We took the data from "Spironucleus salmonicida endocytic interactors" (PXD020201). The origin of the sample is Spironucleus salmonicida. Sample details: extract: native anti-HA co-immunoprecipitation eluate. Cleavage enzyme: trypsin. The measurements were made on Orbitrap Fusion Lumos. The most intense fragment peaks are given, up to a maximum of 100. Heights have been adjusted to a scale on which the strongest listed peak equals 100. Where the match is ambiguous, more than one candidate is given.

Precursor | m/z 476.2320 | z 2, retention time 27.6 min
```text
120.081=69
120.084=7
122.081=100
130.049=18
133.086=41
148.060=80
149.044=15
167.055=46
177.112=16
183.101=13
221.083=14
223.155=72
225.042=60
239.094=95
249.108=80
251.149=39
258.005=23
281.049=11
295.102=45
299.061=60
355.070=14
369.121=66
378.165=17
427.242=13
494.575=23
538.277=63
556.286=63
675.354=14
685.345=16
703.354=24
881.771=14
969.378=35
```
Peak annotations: 148.06 (y1) | 249.11 (y2) | 251.15 (b2) | 556.29 (b5) | 703.35 (b6) | 130.05 (y1-H2O) | 378.17 (y3-H2O) | 538.28 (b5-H2O) | 685.35 (b6-H2O) | 223.16 (a2) | 675.35 (a6) | 120.08 (imm. F)
Proposed peptides:
1) HIGFTFTE (confident, 98%)
Mods: none
Calculated monoisotopic mass: 950.4498 Da
Mass error: -0.4 ppm
Explained intensity: 44%
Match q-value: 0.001
From protein: Ribosomal protein S17 (SS50377_13676, V6LNW4)
Organism: Spironucleus salmonicida
Order taken from the database: H1-I2, G3-T5